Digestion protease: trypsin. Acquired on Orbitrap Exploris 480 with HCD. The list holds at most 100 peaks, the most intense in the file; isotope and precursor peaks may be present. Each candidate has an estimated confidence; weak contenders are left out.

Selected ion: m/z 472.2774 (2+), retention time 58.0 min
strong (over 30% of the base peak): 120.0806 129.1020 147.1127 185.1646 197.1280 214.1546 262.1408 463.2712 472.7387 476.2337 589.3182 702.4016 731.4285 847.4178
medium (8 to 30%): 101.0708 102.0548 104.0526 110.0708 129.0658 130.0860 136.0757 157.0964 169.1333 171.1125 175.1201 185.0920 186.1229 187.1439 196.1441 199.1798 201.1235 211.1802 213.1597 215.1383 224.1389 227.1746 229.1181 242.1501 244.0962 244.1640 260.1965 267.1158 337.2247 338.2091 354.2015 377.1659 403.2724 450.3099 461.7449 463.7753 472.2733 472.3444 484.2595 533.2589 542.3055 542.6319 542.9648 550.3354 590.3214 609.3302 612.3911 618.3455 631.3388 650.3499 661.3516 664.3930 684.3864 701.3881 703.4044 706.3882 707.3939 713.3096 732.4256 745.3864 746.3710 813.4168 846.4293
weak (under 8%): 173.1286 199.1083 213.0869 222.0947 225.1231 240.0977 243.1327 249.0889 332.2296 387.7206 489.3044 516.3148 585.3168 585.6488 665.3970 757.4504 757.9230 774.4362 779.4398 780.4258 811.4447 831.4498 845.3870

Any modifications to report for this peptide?
Negative.

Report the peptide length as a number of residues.
Residues: 8.

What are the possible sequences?
QILLVDDK (high, 99%)

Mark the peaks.
- a1, 101.0708
- y1-H2O, 129.1020
- y1-NH3, 130.0860
- y1, 147.1127
- a2, 214.1546
- b2-H2O, 224.1389
- b2-NH3, 225.1231
- b2, 242.1501
- y2, 262.1408
- b3-H2O, 337.2247
- b3-NH3, 338.2091
- y3, 377.1659
- b4-H2O, 450.3099
- precursor-H2O²⁺, 463.2712
- precursor-H2O²⁺+i, 463.7753
- precursor²⁺, 472.2733
- y4, 476.2337
- y5, 589.3182
- y5+i, 590.3214
- y6-H2O, 684.3864
- y6, 702.4016
- y6+i, 703.4044

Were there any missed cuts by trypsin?
No missed cleavages.

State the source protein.
Response regulator (DWZ95_20290, A0A415MZ10, Bacteroides intestinalis), residues 4 to 11; number of other genes with the same peptide: 5.

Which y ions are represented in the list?
y1, y2, y3, y4, y5 and y6.